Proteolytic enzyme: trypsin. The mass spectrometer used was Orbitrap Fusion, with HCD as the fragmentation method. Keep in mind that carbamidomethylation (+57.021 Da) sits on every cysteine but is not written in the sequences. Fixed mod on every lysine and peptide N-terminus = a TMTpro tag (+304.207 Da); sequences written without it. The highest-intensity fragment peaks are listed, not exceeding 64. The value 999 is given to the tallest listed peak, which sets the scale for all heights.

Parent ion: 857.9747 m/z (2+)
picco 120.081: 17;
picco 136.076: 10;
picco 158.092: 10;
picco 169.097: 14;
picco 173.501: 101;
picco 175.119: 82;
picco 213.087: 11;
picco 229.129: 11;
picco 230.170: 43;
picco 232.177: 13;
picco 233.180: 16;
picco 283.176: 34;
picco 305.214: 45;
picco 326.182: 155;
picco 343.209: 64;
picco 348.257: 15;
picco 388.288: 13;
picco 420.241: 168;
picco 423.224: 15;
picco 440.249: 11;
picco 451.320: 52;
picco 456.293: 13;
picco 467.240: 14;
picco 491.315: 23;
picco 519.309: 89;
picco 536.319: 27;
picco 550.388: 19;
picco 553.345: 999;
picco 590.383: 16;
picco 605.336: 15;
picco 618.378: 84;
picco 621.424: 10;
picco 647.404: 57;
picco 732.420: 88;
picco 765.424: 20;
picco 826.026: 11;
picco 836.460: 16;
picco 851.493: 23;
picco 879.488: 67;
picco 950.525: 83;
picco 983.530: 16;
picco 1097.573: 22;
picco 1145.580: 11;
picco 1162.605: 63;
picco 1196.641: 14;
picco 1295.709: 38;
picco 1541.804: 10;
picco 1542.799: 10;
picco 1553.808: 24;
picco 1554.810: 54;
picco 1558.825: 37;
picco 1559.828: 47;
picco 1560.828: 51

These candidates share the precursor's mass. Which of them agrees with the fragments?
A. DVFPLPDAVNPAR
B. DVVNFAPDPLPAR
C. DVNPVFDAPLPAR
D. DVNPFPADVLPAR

Candidate B. Counting the matched b and y ions gives 6 for A, 17 for B, 9 for C and 7 for D.

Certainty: 99%
Matched peaks: 120.081 is imm F; 158.092 is y_1-NH3; 169.097 is AP internal; 175.119 is y_1; 213.087 is PD internal; 229.129 is y_2-NH3; 305.214 is whole tag; 326.182 is y_3-NH3; 343.209 is y_3; 420.241 is b_1; 423.224 is PDPL internal; 456.293 is y_4; 491.315 is a_2; 519.309 is b_2; 536.319 is y_5-NH3; 553.345 is y_5; 590.383 is a_3; 618.378 is b_3; 732.420 is b_4; 765.424 is y_7; 836.460 is y_8; 851.493 is a_5; 879.488 is b_5; 950.525 is b_6; 983.530 is y_9; 1097.573 is y_10; 1145.580 is b_8-NH3; 1162.605 is b_8; 1196.641 is y_11; 1295.709 is y_12